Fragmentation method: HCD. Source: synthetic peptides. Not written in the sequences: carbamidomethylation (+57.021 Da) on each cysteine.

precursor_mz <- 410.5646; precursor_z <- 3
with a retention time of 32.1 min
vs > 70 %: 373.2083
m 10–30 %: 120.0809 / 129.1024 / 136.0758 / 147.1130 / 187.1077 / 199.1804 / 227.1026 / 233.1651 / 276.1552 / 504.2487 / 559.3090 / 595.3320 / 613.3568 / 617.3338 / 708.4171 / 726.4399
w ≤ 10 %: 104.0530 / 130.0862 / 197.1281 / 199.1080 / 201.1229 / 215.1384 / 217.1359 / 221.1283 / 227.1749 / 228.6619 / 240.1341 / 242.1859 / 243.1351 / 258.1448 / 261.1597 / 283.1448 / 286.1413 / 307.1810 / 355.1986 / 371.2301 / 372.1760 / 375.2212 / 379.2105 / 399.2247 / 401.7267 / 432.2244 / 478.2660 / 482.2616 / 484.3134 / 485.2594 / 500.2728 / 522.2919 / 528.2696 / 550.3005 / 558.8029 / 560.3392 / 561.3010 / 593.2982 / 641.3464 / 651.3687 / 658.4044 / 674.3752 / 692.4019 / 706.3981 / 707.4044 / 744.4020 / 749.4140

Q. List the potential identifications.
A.
1. IKELELMPEK 99%

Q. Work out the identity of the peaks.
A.
104.05,imm. M
129.10,y1-18
130.09,y1-17
147.11,y1
187.11,y3^2
199.11,internal PE-28
215.14,internal EL-28
227.10,internal PE
242.19,b2
243.14,internal EL
258.14,y2-18
276.16,y2
307.18,b5^2
355.20,y3-18
371.23,b3
372.18,internal ELE
373.21,y3
484.31,b4
485.26,internal ELEL
500.27,internal KELE
504.25,y4
558.80,y9^2
559.31,y9^2 iso1
613.36,b5
617.33,y5
726.44,b6